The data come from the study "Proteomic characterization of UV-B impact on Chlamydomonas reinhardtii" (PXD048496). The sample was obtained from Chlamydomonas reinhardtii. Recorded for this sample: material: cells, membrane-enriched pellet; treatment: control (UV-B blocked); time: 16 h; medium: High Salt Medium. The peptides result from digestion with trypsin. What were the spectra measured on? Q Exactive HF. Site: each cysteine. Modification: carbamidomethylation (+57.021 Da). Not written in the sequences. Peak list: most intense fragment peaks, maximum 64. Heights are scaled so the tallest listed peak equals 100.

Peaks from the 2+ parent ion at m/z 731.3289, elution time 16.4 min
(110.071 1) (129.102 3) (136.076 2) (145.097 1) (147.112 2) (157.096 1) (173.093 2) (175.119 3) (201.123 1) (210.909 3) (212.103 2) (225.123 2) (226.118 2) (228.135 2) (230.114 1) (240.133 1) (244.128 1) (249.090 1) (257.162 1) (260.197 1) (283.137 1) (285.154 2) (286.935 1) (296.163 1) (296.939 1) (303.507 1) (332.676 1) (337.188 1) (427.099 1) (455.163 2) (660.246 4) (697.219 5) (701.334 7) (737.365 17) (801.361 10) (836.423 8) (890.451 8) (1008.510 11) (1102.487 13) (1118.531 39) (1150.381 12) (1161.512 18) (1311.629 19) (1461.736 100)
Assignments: 147.112 [y1 +K], 260.197 [y2 +L], 801.361 [y6], 1161.512 [y9 +TCV], 173.093 [b2 +TA], 129.102 [y1-H2O], 737.365 [y6-CH4SO], 283.137 [b3-H2O], 145.097 [a2], 136.076 [Y immonium]
Best hit: TAQTCVYM[Oxidation]ACLK (high, 90%)
Calculated monoisotopic mass: 1460.6462 Da
Mass error: -2.0 ppm
Matched intensity: 18%
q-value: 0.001
Protein match: Uncharacterized protein (CHLRE_02g087600v5, A0A2K3E133)
Position in protein: 384-395
Species: Chlamydomonas reinhardtii
Precursor neutral mass: 1460.643 Da
Order taken from the database: T1-A2, T4-V6, Y7-C10